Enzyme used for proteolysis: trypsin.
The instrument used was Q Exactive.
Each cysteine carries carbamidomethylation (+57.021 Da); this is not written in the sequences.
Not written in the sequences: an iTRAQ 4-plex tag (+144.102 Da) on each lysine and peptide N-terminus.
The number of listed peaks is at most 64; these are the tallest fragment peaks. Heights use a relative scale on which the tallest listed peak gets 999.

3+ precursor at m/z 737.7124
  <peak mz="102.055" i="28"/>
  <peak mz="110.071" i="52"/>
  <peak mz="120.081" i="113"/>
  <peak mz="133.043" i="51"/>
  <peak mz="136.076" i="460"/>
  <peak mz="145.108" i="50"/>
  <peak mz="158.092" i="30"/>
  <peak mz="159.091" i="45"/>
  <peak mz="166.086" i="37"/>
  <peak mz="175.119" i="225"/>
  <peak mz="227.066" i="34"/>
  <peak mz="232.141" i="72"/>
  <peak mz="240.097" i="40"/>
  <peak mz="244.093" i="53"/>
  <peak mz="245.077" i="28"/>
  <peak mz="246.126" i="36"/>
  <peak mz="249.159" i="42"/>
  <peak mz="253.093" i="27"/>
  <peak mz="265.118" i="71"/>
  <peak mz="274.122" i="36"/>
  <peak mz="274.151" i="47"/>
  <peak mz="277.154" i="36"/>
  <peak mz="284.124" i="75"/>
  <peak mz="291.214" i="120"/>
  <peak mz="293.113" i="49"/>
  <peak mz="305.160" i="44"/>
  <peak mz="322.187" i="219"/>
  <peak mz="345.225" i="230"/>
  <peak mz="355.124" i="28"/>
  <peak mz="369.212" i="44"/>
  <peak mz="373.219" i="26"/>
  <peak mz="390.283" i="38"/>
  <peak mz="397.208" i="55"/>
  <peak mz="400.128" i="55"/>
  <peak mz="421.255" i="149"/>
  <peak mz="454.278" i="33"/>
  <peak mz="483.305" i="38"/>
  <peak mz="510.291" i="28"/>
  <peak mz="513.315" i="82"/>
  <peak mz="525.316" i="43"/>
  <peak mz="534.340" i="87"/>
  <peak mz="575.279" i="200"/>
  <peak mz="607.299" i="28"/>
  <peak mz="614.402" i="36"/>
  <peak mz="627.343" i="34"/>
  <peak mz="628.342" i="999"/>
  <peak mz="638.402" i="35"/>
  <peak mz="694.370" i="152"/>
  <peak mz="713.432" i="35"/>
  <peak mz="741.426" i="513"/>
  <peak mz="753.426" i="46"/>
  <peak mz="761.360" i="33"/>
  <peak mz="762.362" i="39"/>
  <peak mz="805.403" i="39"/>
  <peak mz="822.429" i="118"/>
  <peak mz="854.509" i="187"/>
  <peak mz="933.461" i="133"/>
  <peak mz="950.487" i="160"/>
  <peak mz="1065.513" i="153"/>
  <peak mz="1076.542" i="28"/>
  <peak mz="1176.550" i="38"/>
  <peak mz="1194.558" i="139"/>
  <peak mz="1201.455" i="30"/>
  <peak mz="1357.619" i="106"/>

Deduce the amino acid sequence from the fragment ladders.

Precursor neutral mass is 2210.115 Da (m/z 737.7124, charge state 3+).

Reading from the C-terminal end, the y series starts at water plus a proton (19.018):
y1 175.119: +156.101 = R
y2 322.187: +147.068 = F
y3 421.255: +99.068 = V
y4 534.340: +113.085 = L/I
y5 694.370: +160.030 = C(+57.02)
y6 822.429: +128.059 = Q
y7 950.487: +128.058 = Q
y8 1065.513: +115.026 = D
y9 1194.558: +129.045 = E
y10 1357.619: +163.061 = Y
Gap from the last y ion to MH+: 853.50 = an unread stretch

b ions read from the N-terminal end; the starting point is a proton (1.007):
b1 232.141: +231.134 = S with the terminal +144.10
b2 345.225: +113.084 = L/I
b4 513.315: +168.090 = a gap that could be A + P
b5 628.342: +115.027 = D
b6 741.426: +113.084 = L/I
b7 854.509: +113.083 = L/I

Result: SL<gap 168.090>DLLYEDQQCLVFR, incomplete where a mass is shown. I and L are not distinguished.

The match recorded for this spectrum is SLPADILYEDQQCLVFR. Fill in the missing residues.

168.090: PA, 168.090 by calculation
Whole peptide: calculated 2210.116 Da, measured 2210.115.

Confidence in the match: 99%
Ions assigned: 175.119: y_1, 322.187: y_2, 421.255: y_3, 534.340: y_4, 694.370: y_5, 822.429: y_6, 950.487: y_7, 1065.513: y_8, 1194.558: y_9, 1357.619: y_10, 232.141: b_1, 345.225: b_2, 513.315: b_4, 628.342: b_5, 741.426: b_6, 854.509: b_7, 158.092: y_1-NH3, 305.160: y_2-NH3, 805.403: y_6-NH3, 933.461: y_7-NH3, 1176.550: y_9-H2O, 713.432: a_6, 227.066: int(ED-H2O), 244.093: int(DQ), 245.077: int(ED), 246.126: int(CL-CO), 249.159: int(LY-CO), 265.118: int(YE-CO), 274.122: int(CL), 277.154: int(LY), 284.124: int(PAD), 293.113: int(YE), 397.208: int(LPAD), 510.291: int(PADIL), 102.055: imm E, 120.081: imm F, 133.043: imm C(cam), 136.076: imm Y, 145.108: tag ion